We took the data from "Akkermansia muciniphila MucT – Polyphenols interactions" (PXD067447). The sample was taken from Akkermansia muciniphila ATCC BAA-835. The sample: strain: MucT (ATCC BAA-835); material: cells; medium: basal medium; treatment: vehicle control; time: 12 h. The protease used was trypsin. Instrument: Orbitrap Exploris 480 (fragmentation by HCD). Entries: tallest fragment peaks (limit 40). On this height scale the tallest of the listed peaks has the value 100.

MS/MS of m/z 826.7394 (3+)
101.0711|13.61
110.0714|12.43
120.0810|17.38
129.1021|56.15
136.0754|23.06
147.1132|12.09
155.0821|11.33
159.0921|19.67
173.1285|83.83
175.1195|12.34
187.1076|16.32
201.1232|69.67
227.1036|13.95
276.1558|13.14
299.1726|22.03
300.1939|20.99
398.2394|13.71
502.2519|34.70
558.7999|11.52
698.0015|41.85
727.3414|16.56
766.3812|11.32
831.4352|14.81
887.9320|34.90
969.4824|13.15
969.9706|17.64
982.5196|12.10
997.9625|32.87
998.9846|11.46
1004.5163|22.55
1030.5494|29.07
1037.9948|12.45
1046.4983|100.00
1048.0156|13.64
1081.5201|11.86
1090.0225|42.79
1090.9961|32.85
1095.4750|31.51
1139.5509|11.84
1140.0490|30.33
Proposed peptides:
1. SIVSPGYGWDLGELNRMTPEEK [90%]
Modified residues: none; Formula: C109H168N28O36S; Monoisotopic mass: 2477.1897 Da; Error: +2.7 ppm; Matched intensity: 64%; Backbone bonds with an ion: 9 of 21; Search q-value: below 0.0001; Protein: Sulfatase (Amuc_1074, B2UR15); Species: Akkermansia muciniphila; Order not shown by the fragments: S1-I2, G6-Y7, G8-W9, D10-T18, P19-E20
Peak assignments:
  1046.4983 y18++
  173.1285 a2
  201.1232 b2
  129.1021 y1-H2O
  1090.0225 y19++
  887.9320 y15++
  502.2519 y4
  997.9625 y17++
  1140.0490 y20++ isotope
  136.0754 Y immonium
  300.1939 b3
  159.0921 W immonium
  187.1076 int(VS)
  227.1036 int(PE)
  276.1558 y2
  1037.9948 y18-NH3++
  147.1132 y1
  1139.5509 y20++
  155.0821 int(PG)
  766.3812 y13++